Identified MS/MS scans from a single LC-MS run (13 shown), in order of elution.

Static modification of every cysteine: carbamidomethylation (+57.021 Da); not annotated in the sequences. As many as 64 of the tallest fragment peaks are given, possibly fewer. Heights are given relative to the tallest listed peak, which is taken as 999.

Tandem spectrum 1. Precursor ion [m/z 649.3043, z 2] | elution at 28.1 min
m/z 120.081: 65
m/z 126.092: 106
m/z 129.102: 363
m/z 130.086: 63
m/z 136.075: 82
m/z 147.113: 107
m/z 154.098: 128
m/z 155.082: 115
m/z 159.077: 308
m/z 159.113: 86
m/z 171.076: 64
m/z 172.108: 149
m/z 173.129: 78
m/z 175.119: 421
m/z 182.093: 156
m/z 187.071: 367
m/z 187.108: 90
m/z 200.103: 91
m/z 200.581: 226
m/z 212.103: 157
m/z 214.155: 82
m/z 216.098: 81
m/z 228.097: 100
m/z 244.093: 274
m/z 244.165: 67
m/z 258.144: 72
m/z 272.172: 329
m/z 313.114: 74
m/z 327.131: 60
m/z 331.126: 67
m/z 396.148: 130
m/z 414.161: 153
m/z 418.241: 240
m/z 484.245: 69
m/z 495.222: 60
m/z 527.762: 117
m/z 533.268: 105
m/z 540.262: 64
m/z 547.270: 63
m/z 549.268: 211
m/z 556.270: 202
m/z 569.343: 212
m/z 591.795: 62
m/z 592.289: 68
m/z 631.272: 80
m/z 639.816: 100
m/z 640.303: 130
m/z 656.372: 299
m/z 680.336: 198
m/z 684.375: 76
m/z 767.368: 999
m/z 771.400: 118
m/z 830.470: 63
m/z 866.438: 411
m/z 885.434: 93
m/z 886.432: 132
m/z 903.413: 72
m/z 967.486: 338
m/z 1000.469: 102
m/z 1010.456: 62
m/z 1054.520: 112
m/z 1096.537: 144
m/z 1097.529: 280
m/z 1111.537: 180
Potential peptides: {"DAGSTVSFDKDR": "99%"}
Theoretical neutral mass: 1296.5946 Da | Order not fixed by the main ion series: K10-D11
Matched peaks: 120.081 (F immonium); 159.077 (a2); 159.113 (internal-VS-CO); 175.119 (y1); 187.071 (b2); 187.108 (internal-VS); 216.098 (a3); 244.093 (b3); 313.114 (b4-H2O); 331.126 (b4); 414.161 (b5-H2O); 418.241 (y3); 484.245 (y8 2+); 527.762 (y9 2+); 533.268 (y4); 547.270 (y10-H2O 2+); 556.270 (y10 2+); 591.795 (y11 2+); 640.303 (p-H2O 2+); 680.336 (y5); 767.368 (y6); 866.438 (y7); 967.486 (y8); 1054.520 (y9); 1111.537 (y10)

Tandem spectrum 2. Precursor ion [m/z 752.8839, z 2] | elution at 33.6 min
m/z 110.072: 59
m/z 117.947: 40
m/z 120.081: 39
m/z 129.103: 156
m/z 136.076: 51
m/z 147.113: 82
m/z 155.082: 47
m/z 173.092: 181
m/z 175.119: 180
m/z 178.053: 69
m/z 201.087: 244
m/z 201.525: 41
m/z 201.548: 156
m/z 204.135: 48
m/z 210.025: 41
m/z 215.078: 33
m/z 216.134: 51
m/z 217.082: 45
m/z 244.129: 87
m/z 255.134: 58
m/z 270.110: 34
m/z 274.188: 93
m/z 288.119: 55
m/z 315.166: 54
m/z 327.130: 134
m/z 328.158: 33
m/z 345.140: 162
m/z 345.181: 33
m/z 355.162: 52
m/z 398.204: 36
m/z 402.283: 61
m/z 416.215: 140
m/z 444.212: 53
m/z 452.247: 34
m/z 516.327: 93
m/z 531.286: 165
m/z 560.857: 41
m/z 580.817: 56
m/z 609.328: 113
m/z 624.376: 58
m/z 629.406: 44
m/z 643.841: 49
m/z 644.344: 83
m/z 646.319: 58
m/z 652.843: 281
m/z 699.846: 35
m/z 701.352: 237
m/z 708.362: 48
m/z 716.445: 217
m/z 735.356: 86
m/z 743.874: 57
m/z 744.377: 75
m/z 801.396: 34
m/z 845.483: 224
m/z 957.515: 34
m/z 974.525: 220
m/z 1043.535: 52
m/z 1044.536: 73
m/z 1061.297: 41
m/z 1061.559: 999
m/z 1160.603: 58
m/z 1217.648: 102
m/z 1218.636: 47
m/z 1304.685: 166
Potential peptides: {"AESGVSEESLNKVR": "99%"}
Theoretical neutral mass: 1503.7529 Da | Order not fixed by the main ion series: A1-E2
Matched peaks: 173.092 (a2); 175.119 (y1); 201.087 (b2); 217.082 (internal-ES); 244.129 (internal-SGV); 270.110 (b3-H2O); 274.188 (y2); 288.119 (b3); 315.166 (internal-SLN); 327.130 (b4-H2O); 345.140 (b4); 402.283 (y3); 416.215 (a5); 444.212 (b5); 516.327 (y4); 531.286 (y9 2+); 580.817 (y10 2+); 609.328 (y11 2+); 629.406 (y5); 643.841 (y12-H2O 2+); 652.843 (y12 2+); 708.362 (y13-H2O 2+); 716.445 (y6); 743.874 (p-H2O 2+); 744.377 (p-NH3 2+); 845.483 (y7); 974.525 (y8); 1044.536 (y9-NH3); 1061.559 (y9); 1217.648 (y11); 1304.685 (y12)

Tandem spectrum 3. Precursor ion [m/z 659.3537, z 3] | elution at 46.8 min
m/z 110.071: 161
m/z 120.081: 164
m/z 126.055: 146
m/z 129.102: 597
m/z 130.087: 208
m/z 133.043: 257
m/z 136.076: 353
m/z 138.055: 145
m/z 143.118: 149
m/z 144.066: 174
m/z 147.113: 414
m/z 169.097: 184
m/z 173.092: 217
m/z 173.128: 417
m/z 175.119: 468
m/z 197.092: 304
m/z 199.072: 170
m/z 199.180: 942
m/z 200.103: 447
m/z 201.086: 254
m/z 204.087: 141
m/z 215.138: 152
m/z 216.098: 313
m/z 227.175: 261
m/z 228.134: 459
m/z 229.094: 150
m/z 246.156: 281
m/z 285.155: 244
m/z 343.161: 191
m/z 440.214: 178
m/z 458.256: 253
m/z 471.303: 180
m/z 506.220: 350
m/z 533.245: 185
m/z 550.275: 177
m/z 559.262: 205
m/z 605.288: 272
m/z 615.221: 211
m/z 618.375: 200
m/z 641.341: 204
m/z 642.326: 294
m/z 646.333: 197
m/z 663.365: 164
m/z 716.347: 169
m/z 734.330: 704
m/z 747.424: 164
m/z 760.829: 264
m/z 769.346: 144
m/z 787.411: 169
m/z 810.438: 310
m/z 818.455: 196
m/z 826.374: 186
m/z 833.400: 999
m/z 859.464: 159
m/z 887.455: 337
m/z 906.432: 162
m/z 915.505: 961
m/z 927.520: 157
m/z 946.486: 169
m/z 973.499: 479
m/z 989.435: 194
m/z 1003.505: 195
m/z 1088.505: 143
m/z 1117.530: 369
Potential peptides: {"QHGQVLVNNAPAEFPARK": "90%"}
Theoretical neutral mass: 1975.0388 Da | Order not fixed by the main ion series: Q1-V5, V7-A10, P15-R17
Matched peaks: 110.071 (H immonium); 120.081 (F immonium); 129.102 (y1-H2O); 130.087 (y1-NH3); 147.113 (y1); 285.155 (internal-GQV); 458.256 (y8 2+); 471.303 (y4); 533.245 (b5-NH3); 550.275 (b5); 618.375 (y5); 646.333 (b6-NH3); 663.365 (b6); 747.424 (y6); 818.455 (y7); 915.505 (y8); 973.499 (b9-NH3)

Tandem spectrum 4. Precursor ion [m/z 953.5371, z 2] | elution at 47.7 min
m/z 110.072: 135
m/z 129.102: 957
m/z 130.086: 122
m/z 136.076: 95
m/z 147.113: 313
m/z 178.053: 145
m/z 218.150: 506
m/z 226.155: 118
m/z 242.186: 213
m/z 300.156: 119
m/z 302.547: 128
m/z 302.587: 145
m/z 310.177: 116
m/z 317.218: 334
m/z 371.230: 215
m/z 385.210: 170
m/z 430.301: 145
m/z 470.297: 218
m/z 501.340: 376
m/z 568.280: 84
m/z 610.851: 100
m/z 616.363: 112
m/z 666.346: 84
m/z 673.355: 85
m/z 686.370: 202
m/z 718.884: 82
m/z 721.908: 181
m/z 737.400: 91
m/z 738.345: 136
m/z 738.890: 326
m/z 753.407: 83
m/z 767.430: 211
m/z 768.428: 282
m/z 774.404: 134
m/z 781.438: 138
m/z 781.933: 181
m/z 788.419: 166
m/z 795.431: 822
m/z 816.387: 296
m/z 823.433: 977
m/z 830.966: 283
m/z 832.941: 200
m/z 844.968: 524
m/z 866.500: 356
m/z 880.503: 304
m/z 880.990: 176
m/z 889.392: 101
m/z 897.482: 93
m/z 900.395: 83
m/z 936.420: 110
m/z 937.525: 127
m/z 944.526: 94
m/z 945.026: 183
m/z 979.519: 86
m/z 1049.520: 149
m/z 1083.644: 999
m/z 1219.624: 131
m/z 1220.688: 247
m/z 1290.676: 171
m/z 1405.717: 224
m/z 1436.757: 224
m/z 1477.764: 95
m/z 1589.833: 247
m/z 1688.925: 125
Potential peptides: {"LKEVSEHPEKIDALVAK": "99%"}
Theoretical neutral mass: 1905.0571 Da | Order not fixed by the main ion series: L1-K2, S5-E6, P8-E9, K10-I11
Matched peaks: 110.072 (H immonium); 129.102 (y1-H2O); 130.086 (y1-NH3); 147.113 (y1); 218.150 (y2); 242.186 (b2); 300.156 (internal-IDA); 317.218 (y3); 371.230 (b3); 430.301 (y4); 470.297 (b4); 501.340 (y5); 610.851 (y11 2+); 616.363 (y6); 686.370 (b6); 718.884 (y13 2+); 738.890 (b13 2+); 768.428 (y14 2+); 795.431 (b14 2+); 823.433 (b7); 832.941 (y15 2+); 844.968 (b15 2+); 944.526 (p-H2O 2+); 945.026 (p-NH3 2+); 1049.520 (b9); 1083.644 (y10); 1220.688 (y11); 1405.717 (b12); 1436.757 (y13); 1589.833 (b14); 1688.925 (b15)

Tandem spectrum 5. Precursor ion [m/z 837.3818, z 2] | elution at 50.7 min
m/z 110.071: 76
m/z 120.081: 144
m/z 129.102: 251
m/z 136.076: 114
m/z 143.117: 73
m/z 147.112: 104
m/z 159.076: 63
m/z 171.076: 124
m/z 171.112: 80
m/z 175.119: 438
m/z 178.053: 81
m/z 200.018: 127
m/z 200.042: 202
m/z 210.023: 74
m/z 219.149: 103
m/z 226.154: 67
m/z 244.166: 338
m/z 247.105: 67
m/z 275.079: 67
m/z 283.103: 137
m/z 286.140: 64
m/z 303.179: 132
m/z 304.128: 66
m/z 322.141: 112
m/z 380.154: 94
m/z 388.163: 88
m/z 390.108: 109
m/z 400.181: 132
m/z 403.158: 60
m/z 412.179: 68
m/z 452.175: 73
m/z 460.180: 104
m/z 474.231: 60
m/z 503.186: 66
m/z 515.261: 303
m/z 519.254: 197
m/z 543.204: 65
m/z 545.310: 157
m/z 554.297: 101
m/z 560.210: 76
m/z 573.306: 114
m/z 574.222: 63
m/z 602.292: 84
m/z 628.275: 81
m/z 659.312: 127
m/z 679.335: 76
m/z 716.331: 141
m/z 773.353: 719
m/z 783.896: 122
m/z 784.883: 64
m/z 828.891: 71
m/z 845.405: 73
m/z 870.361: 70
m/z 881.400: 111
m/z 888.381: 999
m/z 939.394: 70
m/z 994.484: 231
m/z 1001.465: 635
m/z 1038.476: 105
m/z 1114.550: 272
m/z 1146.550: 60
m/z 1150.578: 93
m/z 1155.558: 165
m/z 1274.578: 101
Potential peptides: {"VADNCLIDGGGSPQDR": "99%"}
Theoretical neutral mass: 1672.7475 Da | Order not fixed by the main ion series: V1-A2, P13-D15
Matched peaks: 143.117 (a2); 171.112 (b2); 175.119 (y1); 275.079 (internal-NC); 286.140 (b3); 388.163 (internal-NCL); 390.108 (internal-DNC); 400.181 (b4); 515.261 (y4); 560.210 (b5); 602.292 (y5); 659.312 (y6); 716.331 (y7); 773.353 (y8); 888.381 (y9); 1001.465 (y10); 1114.550 (y11); 1274.578 (y12)

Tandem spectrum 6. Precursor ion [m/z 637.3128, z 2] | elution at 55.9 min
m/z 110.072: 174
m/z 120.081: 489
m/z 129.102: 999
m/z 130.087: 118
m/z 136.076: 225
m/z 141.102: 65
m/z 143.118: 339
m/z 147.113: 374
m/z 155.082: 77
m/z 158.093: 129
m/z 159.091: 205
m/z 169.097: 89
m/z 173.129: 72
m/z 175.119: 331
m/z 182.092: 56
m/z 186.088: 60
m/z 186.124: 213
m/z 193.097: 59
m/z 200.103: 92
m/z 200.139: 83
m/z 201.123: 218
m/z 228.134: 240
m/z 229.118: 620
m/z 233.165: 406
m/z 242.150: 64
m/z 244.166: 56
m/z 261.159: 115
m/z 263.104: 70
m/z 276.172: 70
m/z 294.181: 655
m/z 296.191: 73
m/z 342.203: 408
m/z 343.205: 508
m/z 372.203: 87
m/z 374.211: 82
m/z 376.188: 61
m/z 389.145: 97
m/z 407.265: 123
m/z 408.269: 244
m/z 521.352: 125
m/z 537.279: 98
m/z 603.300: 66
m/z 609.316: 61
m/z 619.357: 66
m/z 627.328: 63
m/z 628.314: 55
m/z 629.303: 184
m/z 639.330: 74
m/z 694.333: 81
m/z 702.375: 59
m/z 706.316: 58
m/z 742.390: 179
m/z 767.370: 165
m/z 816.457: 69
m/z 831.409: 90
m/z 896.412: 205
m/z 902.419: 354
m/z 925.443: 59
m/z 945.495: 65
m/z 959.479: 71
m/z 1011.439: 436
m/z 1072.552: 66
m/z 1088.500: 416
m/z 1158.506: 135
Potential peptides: {"GKWCLYQYR": "99%"}
Theoretical neutral mass: 1272.6074 Da | Order not fixed by the main ion series: G1-K2, Y6-Y8
Matched peaks: 136.076 (Y immonium); 158.093 (y1-NH3); 159.091 (W immonium); 169.097 (b2-NH3); 175.119 (y1); 186.124 (b2); 372.203 (b3); 629.303 (y4); 742.390 (y5); 902.419 (y6); 1088.500 (y7)

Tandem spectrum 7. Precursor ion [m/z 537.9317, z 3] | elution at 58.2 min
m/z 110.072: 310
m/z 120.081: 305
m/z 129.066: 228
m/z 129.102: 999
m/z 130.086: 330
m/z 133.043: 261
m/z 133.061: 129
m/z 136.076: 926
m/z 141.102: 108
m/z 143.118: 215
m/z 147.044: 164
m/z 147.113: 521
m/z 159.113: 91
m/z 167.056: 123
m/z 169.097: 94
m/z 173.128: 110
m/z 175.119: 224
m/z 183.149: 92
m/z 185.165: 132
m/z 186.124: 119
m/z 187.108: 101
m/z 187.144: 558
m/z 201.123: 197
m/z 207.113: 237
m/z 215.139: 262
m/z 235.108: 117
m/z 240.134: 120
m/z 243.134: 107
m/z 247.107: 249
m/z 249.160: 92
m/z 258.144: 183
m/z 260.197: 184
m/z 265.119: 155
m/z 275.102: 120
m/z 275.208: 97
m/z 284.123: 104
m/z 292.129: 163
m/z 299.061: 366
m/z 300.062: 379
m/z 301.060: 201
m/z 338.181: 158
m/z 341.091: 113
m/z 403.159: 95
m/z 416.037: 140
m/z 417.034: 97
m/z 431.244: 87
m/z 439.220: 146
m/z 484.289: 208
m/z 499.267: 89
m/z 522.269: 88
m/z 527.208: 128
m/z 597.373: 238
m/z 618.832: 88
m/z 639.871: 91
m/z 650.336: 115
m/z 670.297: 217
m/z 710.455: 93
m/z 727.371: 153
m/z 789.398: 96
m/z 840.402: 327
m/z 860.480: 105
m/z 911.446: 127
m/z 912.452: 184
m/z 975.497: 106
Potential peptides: {"QSCPADQDIISHIK": "90%"}
Theoretical neutral mass: 1610.7723 Da | Order not fixed by the main ion series: Q1-C3, P4-D8, S11-H12
Matched peaks: 110.072 (H immonium); 129.102 (y1-H2O); 130.086 (y1-NH3); 133.043 (C(cam) immonium); 147.113 (y1); 260.197 (y2); 484.289 (y4); 597.373 (y5); 618.832 (y11 2+); 710.455 (y6)

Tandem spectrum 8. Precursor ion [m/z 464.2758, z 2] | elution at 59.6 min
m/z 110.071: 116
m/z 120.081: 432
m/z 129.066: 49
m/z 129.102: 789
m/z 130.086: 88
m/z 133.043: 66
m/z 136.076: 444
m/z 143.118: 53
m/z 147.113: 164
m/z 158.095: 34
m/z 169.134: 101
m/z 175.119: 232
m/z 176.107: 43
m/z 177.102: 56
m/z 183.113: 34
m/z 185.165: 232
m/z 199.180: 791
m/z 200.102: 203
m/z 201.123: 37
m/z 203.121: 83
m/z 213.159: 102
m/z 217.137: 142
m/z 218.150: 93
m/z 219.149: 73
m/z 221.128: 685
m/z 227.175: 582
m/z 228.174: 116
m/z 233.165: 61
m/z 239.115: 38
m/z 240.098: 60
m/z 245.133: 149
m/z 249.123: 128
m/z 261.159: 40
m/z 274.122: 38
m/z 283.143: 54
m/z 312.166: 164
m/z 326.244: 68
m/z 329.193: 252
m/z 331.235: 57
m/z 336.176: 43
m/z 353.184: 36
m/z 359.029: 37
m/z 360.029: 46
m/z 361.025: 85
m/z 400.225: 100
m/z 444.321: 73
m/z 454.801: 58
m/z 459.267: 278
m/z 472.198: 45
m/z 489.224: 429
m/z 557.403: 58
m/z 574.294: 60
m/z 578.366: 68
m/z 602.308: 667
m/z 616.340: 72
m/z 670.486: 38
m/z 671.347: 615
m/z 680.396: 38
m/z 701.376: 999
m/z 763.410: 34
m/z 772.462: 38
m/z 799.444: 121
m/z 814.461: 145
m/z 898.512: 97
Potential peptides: {"LLVLCPGR": "99%"}
Theoretical neutral mass: 926.5372 Da | Order not fixed by the main ion series: P6-G7
Matched peaks: 133.043 (C(cam) immonium); 175.119 (y1); 199.180 (a2); 227.175 (b2); 312.166 (y3-NH3); 326.244 (b3); 329.193 (y3); 472.198 (y4-NH3); 489.224 (y4); 602.308 (y5); 701.376 (y6); 814.461 (y7)

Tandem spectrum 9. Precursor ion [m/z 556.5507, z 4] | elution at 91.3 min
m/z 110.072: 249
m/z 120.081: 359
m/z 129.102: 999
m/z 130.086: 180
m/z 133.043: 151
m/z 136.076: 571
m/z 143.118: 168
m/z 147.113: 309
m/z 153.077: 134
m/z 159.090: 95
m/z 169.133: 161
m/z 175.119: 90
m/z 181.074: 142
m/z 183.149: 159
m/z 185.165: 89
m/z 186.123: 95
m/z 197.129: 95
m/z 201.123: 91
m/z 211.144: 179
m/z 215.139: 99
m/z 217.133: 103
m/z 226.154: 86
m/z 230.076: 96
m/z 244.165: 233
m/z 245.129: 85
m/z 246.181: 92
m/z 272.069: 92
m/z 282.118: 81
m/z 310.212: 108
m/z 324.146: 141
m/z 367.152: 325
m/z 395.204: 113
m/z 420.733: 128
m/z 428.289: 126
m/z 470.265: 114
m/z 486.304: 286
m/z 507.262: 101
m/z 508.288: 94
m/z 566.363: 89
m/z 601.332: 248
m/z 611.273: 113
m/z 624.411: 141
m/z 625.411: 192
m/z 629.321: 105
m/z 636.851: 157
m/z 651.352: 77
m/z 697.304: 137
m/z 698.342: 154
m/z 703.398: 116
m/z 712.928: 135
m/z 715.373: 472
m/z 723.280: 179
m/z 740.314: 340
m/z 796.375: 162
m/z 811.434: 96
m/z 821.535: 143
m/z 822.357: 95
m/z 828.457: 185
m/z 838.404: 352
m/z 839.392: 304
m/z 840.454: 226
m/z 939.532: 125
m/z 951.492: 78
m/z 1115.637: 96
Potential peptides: {"LGSHLTGGDIYGIVHENTLVK": "90%"}
Theoretical neutral mass: 2222.1695 Da | Order not fixed by the main ion series: L1-H4, T6-D9, Y11-I13, E16-L19
Matched peaks: 110.072 (H immonium); 129.102 (y1-H2O); 130.086 (y1-NH3); 136.076 (Y immonium); 143.118 (a2); 147.113 (y1); 230.076 (internal-GGD); 246.181 (y2); 282.118 (internal-GSH); 395.204 (b4); 420.733 (y7 2+); 470.265 (y8 2+); 508.288 (b5); 636.851 (y11 2+); 703.398 (y6); 838.404 (b9); 840.454 (y7); 939.532 (y8); 951.492 (b10)

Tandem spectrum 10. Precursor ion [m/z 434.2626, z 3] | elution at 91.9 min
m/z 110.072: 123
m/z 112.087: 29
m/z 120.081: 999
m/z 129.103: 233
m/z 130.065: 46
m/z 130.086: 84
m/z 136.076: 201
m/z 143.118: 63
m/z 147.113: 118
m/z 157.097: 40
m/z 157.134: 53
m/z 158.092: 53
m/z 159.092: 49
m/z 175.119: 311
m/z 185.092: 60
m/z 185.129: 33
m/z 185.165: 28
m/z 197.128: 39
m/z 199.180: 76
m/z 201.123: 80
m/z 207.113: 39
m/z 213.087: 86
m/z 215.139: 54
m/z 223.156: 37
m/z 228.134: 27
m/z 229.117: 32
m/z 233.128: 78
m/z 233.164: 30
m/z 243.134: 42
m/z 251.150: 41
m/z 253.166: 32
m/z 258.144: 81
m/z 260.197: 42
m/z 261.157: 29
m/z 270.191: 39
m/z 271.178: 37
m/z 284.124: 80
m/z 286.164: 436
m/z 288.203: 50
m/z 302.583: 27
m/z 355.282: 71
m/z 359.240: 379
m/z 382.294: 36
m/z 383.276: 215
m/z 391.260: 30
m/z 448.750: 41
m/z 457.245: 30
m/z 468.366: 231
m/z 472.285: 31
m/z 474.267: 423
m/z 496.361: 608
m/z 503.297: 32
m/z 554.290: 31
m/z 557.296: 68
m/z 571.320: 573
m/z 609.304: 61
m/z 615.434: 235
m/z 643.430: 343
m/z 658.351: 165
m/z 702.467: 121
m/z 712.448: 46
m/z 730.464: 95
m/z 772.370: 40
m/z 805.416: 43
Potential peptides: {"RLILFSPDALR": "99%"}
Theoretical neutral mass: 1299.7663 Da | Order not fixed by the main ion series: R1-L2
Matched peaks: 112.087 (R-NH3 immonium); 120.081 (F immonium); 157.097 (internal-SP-CO); 157.134 (internal-AL-CO); 158.092 (y1-NH3); 175.119 (y1); 185.092 (internal-SP); 185.129 (internal-AL); 213.087 (internal-PD); 253.166 (b2-NH3); 270.191 (b2); 271.178 (y2-NH3); 284.124 (internal-PDA); 286.164 (y5 2+); 288.203 (y2); 355.282 (a3); 359.240 (y3); 383.276 (b3); 457.245 (y4-NH3); 468.366 (a4); 474.267 (y4); 496.361 (b4); 554.290 (y5-NH3); 571.320 (y5); 615.434 (a5); 643.430 (b5); 658.351 (y6); 702.467 (a6); 712.448 (b6-H2O); 730.464 (b6); 805.416 (y7)

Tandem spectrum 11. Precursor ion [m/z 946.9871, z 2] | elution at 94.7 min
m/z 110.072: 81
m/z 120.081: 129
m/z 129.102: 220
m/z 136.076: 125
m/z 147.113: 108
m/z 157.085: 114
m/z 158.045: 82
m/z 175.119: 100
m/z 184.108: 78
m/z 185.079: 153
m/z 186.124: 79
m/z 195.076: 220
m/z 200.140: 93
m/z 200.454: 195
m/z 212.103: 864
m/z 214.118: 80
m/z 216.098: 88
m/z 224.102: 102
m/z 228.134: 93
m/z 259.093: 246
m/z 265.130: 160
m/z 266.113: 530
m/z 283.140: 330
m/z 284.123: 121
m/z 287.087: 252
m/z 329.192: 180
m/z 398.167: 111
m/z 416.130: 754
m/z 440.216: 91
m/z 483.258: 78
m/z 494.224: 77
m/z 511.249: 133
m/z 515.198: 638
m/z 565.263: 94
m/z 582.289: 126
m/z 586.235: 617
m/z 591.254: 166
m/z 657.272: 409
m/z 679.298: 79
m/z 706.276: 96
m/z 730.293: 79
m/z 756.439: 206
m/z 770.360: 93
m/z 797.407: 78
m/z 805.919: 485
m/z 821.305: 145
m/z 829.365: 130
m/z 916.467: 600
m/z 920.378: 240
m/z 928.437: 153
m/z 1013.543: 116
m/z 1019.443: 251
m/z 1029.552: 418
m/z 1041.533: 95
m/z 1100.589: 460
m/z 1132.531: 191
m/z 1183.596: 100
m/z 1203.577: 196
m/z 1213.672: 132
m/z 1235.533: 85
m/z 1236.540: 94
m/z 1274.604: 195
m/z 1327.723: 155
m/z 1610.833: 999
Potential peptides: {"NPAPGENLAICGGSLIGPR": "99%"}
Theoretical neutral mass: 1891.9574 Da | Order not fixed by the main ion series: N1-P2, P4-E6, G12-I16, G17-P18
Matched peaks: 175.119 (y1); 184.108 (a2); 195.076 (b2-NH3); 200.140 (internal-NL-CO); 212.103 (b2); 228.134 (internal-NL); 265.130 (b3-H2O); 266.113 (b3-NH3); 283.140 (b3); 284.123 (internal-PGE); 329.192 (y3); 398.167 (internal-PGEN); 511.249 (internal-PGENL); 582.289 (internal-PGENLA); 756.439 (y8); 797.407 (y16-NH3 2+); 805.919 (y16 2+); 916.467 (y9); 1029.552 (y10); 1100.589 (y11); 1213.672 (y12); 1327.723 (y13); 1610.833 (y16)

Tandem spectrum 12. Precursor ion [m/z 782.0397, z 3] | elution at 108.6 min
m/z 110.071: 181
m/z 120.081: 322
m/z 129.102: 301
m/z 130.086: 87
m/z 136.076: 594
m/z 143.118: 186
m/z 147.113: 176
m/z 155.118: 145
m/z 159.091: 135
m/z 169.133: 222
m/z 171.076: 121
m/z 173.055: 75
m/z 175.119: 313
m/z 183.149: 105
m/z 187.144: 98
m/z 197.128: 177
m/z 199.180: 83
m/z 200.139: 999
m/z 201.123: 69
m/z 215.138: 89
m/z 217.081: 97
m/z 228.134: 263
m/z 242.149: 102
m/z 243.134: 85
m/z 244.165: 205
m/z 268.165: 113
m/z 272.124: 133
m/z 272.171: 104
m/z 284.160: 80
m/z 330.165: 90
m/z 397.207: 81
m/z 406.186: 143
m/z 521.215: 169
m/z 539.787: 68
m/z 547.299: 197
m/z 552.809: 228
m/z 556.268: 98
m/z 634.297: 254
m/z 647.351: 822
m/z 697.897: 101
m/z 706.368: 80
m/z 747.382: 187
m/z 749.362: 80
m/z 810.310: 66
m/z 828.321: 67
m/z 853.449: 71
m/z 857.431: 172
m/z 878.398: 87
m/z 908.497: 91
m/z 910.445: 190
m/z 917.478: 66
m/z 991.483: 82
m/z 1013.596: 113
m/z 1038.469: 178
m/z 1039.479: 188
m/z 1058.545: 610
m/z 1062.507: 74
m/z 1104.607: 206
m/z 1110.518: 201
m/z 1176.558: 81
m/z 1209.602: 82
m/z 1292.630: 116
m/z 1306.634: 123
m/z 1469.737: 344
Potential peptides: {"LDNCHSTPIPVAEYLLDCAR": "99%"}
Theoretical neutral mass: 2343.0988 Da | Order not fixed by the main ion series: L1-T7, P8-I9, C18-A19
Matched peaks: 110.071 (H immonium); 136.076 (Y immonium); 175.119 (y1); 201.123 (a2); 268.165 (internal-PVA); 397.207 (internal-PVAE); 406.186 (y3); 521.215 (y4); 634.297 (y5); 747.382 (y6); 810.310 (b7-H2O); 828.321 (b7); 910.445 (y7); 1038.469 (b9); 1039.479 (y8); 1110.518 (y9); 1209.602 (y10); 1306.634 (y11)

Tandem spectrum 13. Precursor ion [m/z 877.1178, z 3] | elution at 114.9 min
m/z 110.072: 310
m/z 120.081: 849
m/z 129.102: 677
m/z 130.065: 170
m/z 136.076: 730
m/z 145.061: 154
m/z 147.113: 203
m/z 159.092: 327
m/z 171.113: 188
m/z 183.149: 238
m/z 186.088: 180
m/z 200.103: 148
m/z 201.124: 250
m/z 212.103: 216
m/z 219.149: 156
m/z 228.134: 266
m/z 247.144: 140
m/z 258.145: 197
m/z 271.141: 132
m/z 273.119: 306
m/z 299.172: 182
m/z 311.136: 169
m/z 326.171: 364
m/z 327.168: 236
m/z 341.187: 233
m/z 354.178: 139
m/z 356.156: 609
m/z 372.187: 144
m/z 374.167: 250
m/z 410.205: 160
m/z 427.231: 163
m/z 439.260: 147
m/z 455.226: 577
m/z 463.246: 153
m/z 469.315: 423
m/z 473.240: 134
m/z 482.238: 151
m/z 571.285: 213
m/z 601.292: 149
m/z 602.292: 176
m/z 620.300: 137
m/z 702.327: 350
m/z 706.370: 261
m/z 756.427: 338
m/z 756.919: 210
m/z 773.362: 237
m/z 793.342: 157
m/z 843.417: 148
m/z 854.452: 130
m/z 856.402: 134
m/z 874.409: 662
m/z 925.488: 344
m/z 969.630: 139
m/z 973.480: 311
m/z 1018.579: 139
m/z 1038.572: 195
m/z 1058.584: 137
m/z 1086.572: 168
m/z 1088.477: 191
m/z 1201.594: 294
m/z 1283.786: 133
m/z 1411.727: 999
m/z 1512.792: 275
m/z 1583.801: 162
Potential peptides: {"SGQTVFVQGAAATPIDLVTAMTEHGK": "99%"}
Theoretical neutral mass: 2628.3218 Da | Order not fixed by the main ion series: S1-G2, V7-A11, P14-I15, T22-E23, H24-G25
Matched peaks: 110.072 (H immonium); 120.081 (F immonium); 129.102 (y1-H2O); 145.061 (b2); 147.113 (y1); 186.088 (internal-GQ); 200.103 (internal-GAA); 201.124 (internal-TV); 219.149 (internal-VF-CO); 228.134 (internal-VQ); 247.144 (internal-VF); 271.141 (internal-GAAA); 273.119 (b3); 326.171 (internal-PID); 341.187 (y3); 356.156 (b4-H2O); 374.167 (b4); 455.226 (b5-H2O); 473.240 (b5); 571.285 (y5); 601.292 (y11 2+); 602.292 (b6-H2O); 620.300 (b6); 702.327 (y6); 706.370 (y13 2+); 773.362 (y7); 854.452 (y17-H2O 2+); 856.402 (y8-H2O); 874.409 (y8); 973.480 (y9); 1086.572 (y10); 1201.594 (y11); 1411.727 (y13); 1512.792 (y14); 1583.801 (y15)

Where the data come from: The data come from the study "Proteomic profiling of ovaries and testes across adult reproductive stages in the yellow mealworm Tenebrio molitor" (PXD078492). The sample was prepared from Tenebrio molitor. Conditions of this sample: material: ovary; time: 1 days post-eclosion. Proteins were digested with trypsin. The peptide ions were fragmented by HCD; the mass spectrometer was Q Exactive HF.